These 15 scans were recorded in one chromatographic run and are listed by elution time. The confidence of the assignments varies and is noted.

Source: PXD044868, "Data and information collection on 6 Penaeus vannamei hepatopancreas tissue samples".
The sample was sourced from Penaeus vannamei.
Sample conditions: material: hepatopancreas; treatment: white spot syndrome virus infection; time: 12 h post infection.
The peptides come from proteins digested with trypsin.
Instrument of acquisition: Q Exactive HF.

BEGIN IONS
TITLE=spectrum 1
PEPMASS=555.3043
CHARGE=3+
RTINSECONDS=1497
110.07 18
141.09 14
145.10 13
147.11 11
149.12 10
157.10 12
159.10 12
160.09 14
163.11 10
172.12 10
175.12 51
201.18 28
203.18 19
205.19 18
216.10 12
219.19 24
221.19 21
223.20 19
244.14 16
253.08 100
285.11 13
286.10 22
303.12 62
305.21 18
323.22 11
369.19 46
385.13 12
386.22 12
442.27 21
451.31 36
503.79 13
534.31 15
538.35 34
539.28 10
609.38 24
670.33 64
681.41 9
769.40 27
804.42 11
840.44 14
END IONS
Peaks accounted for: 451.31 (y1) | 538.35 (y2) | 609.38 (y3) | 670.33 (b3) | 769.40 (b4) | 840.44 (b5) | 305.21 (intact tag)
Interpretation: (itraq8)-SYDVASQASK(itraq8) [99%]

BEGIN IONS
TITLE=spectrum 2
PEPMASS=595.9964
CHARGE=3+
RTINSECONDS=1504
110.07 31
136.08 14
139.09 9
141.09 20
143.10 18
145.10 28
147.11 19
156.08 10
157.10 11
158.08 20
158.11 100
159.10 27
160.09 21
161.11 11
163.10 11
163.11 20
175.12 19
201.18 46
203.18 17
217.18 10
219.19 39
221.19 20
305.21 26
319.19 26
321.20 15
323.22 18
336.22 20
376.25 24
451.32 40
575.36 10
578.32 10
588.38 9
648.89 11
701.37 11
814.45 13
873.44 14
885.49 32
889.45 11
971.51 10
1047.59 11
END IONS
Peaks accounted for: 451.32 (y1) | 588.38 (y2) | 575.36 (y4++) | 648.89 (y5++) | 110.07 (imm(H))
Interpretation: M(ox)DNIFK(itraq8)EHK(itraq8) [70%]

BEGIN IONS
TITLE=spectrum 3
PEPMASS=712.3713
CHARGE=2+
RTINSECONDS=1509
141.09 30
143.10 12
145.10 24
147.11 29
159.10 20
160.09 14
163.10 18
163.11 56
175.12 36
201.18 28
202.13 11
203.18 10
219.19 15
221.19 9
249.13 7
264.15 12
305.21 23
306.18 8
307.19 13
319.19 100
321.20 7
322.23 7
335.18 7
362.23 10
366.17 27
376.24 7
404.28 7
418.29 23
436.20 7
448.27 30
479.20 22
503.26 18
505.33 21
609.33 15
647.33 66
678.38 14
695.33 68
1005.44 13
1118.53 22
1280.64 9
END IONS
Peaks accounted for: 175.12 (y1) | 503.26 (y4) | 1005.44 (y8) | 418.29 (b1)
Interpretation: (itraq8)-LMQQDQAER at M+1 [50%]

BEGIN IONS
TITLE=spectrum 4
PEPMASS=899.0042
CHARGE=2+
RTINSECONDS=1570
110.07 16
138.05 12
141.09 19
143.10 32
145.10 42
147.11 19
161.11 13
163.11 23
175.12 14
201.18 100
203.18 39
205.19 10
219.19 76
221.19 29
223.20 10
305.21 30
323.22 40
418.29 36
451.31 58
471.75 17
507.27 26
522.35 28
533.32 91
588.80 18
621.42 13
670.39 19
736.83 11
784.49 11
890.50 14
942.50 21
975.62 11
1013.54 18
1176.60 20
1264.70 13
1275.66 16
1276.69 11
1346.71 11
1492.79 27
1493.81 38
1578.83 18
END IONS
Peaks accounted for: 451.31 (y1) | 522.35 (y2) | 621.42 (y3) | 784.49 (y4) | 1264.70 (y9) | 418.29 (b1) | 533.32 (b2) | 670.39 (b3) | 942.50 (b6) | 471.75 (b6++) | 1013.54 (b7) | 507.27 (b7++) | 1176.60 (b8) | 588.80 (b8++) | 1275.66 (b9) | 1346.71 (b10) | 890.50 (p-NH3++) | 110.07 (imm(H))
Interpretation: (itraq8)-LDHSNAAYVAK(itraq8) [99%]

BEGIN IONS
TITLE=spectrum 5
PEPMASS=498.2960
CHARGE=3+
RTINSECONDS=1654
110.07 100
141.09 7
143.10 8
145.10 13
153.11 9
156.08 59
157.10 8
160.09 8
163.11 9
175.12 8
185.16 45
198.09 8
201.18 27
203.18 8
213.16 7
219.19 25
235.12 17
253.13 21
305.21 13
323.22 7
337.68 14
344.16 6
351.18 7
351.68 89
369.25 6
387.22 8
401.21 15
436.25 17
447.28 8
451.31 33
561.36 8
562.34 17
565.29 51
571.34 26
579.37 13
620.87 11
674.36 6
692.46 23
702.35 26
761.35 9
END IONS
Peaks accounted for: 451.31 (y1) | 579.37 (y2) | 692.46 (y3) | 436.25 (b1) | 565.29 (b2) | 702.35 (b3) | 351.68 (b3++) | 401.21 (b4++) | 561.36 (y2-H2O) | 562.34 (y2-NH3) | 674.36 (a3) | 185.16 (internal VI-CO) | 213.16 (internal VI) | 110.07 (imm(H)) | 305.21 (intact tag)
Interpretation: (itraq8)-MEHVIQK(itraq8) [99%]

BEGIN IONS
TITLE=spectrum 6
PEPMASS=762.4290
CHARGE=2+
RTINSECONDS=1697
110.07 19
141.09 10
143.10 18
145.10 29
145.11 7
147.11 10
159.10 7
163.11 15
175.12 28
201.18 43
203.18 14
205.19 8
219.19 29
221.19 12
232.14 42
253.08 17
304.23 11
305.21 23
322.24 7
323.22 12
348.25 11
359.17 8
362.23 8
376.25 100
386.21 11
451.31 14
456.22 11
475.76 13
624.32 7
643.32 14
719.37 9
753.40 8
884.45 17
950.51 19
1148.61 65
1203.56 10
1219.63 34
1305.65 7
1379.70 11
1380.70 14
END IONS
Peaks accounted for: 175.12 (y1) | 232.14 (y2) | 643.32 (y6) | 950.51 (y9) | 475.76 (y9++) | 1148.61 (y11) | 376.25 (b1) | 348.25 (a1)
Interpretation: (itraq8)-APTPPIPAQN(deam)GR [70%]

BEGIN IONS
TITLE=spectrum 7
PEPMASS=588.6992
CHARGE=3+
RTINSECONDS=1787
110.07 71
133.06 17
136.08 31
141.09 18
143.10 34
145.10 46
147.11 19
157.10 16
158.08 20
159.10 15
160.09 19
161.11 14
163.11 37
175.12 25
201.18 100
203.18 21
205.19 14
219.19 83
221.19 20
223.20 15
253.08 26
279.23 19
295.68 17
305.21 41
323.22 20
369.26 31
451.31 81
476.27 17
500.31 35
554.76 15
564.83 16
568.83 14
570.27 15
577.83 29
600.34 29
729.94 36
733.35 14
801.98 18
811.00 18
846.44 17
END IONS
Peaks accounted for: 451.31 (y1) | 369.26 (b1++) | 500.31 (b3++) | 564.83 (b4++) | 600.34 (b5++) | 305.21 (intact tag)
Interpretation: (itraq8)-K(itraq8)FDEAIK(itraq8) at M+1 [98%]

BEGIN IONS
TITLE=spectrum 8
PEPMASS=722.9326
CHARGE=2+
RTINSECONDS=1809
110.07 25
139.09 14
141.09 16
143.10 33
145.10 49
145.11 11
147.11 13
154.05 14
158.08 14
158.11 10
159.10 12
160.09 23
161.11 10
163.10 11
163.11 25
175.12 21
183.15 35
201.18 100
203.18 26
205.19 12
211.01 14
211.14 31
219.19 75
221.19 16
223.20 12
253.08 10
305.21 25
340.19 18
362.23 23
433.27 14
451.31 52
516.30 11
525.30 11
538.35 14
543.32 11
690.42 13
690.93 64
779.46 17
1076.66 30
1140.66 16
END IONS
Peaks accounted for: 451.31 (y1) | 538.35 (y2) | 362.23 (b1) | 433.27 (b2) | 690.93 (p-CH4SO++)
Interpretation: (itraq8)-GAM(ox)ITISK(itraq8) [45%]

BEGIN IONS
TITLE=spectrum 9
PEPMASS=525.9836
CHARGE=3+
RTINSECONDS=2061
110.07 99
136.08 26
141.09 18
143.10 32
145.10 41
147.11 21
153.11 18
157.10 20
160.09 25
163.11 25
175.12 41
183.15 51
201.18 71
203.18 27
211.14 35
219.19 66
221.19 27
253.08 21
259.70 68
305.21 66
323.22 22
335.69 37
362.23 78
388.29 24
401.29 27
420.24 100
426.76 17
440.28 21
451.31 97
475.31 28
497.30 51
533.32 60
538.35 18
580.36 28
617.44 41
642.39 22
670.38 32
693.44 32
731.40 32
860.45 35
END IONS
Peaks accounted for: 175.12 (y1) | 401.29 (y3) | 731.40 (y6) | 860.45 (y7)
Interpretation: K(itraq8)LAVENTDLLR [85%]

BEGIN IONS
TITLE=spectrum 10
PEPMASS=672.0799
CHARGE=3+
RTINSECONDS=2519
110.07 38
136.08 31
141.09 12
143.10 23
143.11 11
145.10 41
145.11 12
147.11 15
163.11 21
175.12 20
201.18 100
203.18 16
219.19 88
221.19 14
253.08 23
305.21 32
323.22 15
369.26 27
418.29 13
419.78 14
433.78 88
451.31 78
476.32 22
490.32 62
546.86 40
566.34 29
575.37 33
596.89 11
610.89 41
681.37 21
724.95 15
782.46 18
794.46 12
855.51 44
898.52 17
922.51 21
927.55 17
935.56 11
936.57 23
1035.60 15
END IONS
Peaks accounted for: 451.31 (y1) | 566.34 (y2) | 681.37 (y3) | 794.46 (y4) | 922.51 (y6) | 1035.60 (y7) | 369.26 (b1++) | 433.78 (b2++) | 490.32 (b3++) | 546.86 (b4++) | 575.37 (b5++) | 610.89 (b6++) | 724.95 (b8++) | 782.46 (b9++) | 305.21 (intact tag)
Interpretation: (itraq8)-K(itraq8)EILGALDDK(itraq8) [99%]

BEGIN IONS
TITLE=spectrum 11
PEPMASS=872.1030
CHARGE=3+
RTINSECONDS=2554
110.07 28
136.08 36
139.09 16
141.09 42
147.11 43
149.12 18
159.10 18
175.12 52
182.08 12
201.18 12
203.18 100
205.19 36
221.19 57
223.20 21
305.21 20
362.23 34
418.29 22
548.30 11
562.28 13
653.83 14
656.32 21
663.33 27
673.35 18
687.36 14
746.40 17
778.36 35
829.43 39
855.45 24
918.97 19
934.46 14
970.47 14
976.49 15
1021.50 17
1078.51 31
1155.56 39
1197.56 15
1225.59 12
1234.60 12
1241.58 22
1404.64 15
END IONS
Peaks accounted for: 175.12 (y1) | 562.28 (y4) | 746.40 (y6) | 934.46 (y8) | 1021.50 (y9) | 1078.51 (y10) | 1241.58 (y11) | 1404.64 (y12) | 918.97 (y13++) | 976.49 (y14++) | 362.23 (b1) | 548.30 (b2) | 663.33 (b3) | 778.36 (b4) | 687.36 (b6++) | 970.47 (b12++) | 136.08 (imm(Y))
Interpretation: (itraq8)-GWDDK(itraq8)YYGSGMALNLC(cam)R [99%]

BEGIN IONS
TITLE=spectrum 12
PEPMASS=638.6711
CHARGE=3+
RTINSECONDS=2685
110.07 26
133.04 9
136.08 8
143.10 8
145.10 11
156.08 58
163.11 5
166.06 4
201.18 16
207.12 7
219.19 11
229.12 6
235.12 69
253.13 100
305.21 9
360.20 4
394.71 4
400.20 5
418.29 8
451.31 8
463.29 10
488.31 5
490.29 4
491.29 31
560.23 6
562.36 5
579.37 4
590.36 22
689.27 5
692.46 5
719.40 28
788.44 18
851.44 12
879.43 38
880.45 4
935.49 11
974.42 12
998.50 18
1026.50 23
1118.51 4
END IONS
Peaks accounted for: 418.29 (b1) | 400.20 (y3-H2O) | 136.08 (imm(Y))
Interpretation: (itraq8)-IYNQGFEININER [25%]; alternatively (itraq8)-YM(ox)TYVFSSYK(itraq8) at M+1 [5%]

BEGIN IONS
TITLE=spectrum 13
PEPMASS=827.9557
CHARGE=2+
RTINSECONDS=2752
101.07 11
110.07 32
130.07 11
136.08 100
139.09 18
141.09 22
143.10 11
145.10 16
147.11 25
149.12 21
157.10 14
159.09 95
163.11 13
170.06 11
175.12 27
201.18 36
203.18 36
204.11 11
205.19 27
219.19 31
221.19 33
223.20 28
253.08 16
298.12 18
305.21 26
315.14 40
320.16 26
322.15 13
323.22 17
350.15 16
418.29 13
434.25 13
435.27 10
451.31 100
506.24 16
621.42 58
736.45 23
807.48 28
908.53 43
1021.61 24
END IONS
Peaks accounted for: 451.31 (y1) | 621.42 (y3) | 736.45 (y4) | 807.48 (y5) | 908.53 (y6) | 1021.61 (y7) | 157.10 (b2) | 320.16 (b3) | 506.24 (b4) | 139.09 (b2-H2O) | 315.14 (internal WQ) | 322.15 (internal YW-CO) | 350.15 (internal YW) | 101.07 (imm(Q)) | 136.08 (imm(Y)) | 159.09 (imm(W))
Interpretation: VGYWQLTADGIK(itraq8) [99%]

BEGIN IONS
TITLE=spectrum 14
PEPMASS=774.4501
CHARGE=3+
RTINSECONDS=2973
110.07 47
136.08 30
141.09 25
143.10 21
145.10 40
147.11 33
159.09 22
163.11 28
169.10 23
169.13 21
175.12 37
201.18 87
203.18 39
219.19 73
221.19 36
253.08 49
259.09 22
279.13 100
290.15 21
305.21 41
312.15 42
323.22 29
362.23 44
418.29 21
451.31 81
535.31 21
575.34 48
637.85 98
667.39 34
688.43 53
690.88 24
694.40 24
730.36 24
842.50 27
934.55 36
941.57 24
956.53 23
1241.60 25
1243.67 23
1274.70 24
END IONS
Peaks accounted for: 451.31 (y1) | 667.39 (y3) | 934.55 (y6) | 690.88 (y10++) | 362.23 (b1) | 575.34 (b3) | 688.43 (b4) | 842.50 (b6) | 941.57 (b7) | 1274.70 (b10)
Interpretation: (itraq8)-GVNLPGVPVDLPAVSEK(itraq8) with a sodium ion in place of a proton (+21.982 Da); the site is not settled [90%]

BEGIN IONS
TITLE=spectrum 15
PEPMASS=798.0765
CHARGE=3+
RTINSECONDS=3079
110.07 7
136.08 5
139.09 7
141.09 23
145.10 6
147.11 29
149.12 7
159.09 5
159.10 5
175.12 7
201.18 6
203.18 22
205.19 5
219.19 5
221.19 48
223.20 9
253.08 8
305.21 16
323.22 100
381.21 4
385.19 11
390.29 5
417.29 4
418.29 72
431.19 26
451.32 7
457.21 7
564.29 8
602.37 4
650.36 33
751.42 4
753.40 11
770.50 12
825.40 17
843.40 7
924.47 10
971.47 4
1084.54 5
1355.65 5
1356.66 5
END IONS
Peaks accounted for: 175.12 (y1) | 843.40 (y7) | 971.47 (y8) | 1084.54 (y9) | 1355.65 (y12) | 564.29 (b3) | 825.40 (b5) | 924.47 (b6) | 136.08 (imm(Y)) | 1356.66 (y12 13C)
Interpretation: (itraq8)-SGDFNVIN(deam)GVLQTSYSVMR [90%]